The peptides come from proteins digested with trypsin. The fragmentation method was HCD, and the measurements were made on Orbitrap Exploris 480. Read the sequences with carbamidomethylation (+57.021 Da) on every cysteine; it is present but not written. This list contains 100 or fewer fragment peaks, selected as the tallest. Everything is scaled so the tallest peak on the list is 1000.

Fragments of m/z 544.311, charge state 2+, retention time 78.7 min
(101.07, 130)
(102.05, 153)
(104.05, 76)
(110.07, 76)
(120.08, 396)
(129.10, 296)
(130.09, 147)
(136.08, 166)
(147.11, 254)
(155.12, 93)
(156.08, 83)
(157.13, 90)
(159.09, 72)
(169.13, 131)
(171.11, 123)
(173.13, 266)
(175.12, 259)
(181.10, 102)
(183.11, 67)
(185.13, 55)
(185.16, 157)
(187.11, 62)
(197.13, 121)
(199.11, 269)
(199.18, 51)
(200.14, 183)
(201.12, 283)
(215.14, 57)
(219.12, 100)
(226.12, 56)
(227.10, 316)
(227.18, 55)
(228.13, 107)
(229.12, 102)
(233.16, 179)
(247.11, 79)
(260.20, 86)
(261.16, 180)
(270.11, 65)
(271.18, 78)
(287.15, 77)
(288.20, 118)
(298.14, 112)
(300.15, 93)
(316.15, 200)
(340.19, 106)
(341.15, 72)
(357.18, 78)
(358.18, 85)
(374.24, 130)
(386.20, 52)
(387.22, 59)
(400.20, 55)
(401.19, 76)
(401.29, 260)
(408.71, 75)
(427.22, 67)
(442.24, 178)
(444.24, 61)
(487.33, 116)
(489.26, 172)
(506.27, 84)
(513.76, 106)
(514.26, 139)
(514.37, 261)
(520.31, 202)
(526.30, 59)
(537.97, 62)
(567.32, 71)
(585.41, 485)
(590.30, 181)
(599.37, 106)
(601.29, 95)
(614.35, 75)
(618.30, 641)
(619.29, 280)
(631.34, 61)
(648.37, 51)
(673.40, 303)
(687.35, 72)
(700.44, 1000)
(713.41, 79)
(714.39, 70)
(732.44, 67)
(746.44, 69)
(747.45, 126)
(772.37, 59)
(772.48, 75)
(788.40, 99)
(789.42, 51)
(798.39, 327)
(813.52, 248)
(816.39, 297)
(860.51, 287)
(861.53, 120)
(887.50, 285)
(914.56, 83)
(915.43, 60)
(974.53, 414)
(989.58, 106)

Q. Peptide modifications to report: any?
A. Modifications to report: none.

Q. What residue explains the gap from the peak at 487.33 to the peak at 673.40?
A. Here the gap is 186.07, a match for tryptophan (W) with its residue mass of 186.08.

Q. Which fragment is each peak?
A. y1-18 (129.10), y1-17 (130.09), y1 (147.11), Imm-W (159.09), a2 (173.13), b2-18 (183.11), b2 (201.12), y2 (261.16), b3-18 (298.14), b3 (316.15), y3 (374.24), y4 (487.33), y5 (673.40), y7 (887.50), y8 (974.53)

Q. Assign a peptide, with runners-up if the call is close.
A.
1. LSDVWLLNK [high]
Probable co-eluting peptide: FRGQEPTIDALLIR/3 at m/z 543.64, with y1 (175.12), y2 (288.20), y3 (401.29), b4 (489.26), y4 (514.37), y5 (585.41), b5 (618.30), y6 (700.44), y7 (813.52), b7 (816.39), y8 (914.56)